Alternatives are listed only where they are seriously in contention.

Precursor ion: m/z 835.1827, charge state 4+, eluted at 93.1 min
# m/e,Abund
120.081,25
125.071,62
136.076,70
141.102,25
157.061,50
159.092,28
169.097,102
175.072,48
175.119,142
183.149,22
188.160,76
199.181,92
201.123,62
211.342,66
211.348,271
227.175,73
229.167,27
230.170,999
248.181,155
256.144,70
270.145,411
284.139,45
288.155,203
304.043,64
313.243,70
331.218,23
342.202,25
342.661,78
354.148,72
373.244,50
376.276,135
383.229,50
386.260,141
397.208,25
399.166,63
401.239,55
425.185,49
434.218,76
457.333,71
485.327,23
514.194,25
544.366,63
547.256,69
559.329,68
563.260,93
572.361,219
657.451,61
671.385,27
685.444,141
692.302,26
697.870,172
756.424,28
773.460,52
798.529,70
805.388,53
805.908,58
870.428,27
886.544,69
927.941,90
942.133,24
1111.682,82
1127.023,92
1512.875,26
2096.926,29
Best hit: SSILLDVK[+229.1629]PWDDETDMTK[+229.1629]LEEC[+57.0215]VR
Confidence: very high
Not ruled out: none
PTMs: a TMT 6/10/11-plex tag on K8, a TMT 6/10/11-plex tag on K18 and carbamidomethylation on C22
Formula: C139[13C]8H239N33[15N]2O48S2
Intensity explained: 55%
Bond coverage: 14 of 23
Observed mass: 3336.702 Da
Fragment ions: 157.06 b2-H2O, 159.09 imm(W), 175.07 b2, 175.12 y1, 230.17 tag ion, 270.15 b3-H2O, 288.16 b3, 342.20 internal LLD, 373.24 a4, 383.23 b4-H2O, 399.17 internal PWD, 401.24 b4, 434.22 y3, 514.19 internal PWDD, 563.26 y4, 572.36 internal DVK[+229.1629], 685.44 internal LDVK[+229.1629], 692.30 y5, 697.87 y9++, 756.42 internal K[+229.1629]PWD, 805.39 y6, 805.91 y11++, 870.43 y12++, 927.94 y13++, 942.13 y19+++, 1127.02 y16++

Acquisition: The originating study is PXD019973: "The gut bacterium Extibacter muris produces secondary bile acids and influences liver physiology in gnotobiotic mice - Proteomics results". Origin (species): Mus musculus. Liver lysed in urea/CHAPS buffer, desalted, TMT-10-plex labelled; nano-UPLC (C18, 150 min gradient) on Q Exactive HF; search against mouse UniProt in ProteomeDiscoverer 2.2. Sample conditions: material: liver. The digesting enzyme was trypsin. The instrument in this experiment was Q Exactive HF.